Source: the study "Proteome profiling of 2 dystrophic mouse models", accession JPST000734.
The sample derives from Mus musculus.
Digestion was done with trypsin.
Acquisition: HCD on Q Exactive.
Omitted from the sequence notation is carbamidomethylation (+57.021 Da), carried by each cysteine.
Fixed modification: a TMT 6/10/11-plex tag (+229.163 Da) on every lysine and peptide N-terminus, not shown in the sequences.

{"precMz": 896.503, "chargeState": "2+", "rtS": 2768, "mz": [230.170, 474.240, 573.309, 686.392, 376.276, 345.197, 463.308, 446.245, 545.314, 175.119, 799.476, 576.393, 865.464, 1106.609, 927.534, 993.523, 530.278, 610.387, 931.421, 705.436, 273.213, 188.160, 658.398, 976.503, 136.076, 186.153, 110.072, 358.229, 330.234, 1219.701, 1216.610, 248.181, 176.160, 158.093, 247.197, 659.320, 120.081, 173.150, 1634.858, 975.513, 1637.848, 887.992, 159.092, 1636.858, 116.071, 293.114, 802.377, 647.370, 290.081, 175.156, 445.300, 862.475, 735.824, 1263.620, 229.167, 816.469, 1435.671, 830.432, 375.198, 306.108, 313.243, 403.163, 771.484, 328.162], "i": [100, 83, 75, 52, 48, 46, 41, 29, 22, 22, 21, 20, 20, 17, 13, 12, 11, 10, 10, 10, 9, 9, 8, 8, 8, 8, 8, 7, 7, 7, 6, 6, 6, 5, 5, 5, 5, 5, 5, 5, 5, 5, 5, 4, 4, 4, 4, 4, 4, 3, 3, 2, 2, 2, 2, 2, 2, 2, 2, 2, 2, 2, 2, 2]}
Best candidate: DEVILQCEISK
Estimated confidence: 0.99
Backbone bonds with an ion: 10 of 10; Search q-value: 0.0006; Source protein: Titin (Ttn, A2ASS6); Residues: 13822-13832; Neutral mass: 1790.991 Da
Ions assigned:
230.17 tag ion
474.24 b2
573.31 b3
686.39 b4
376.28 y1
345.20 b1
463.31 y2
446.25 a2
545.31 a3
799.48 b5
576.39 y3
865.46 y5
1106.61 y7
927.53 b6
993.52 y6
705.44 y4
658.40 a4
976.50 y6-NH3
1219.70 y8
1216.61 b8
975.51 y6-H2O
887.99 prec-NH3^2+
290.08 internal CE
445.30 y2-H2O
403.16 internal CEI
771.48 a5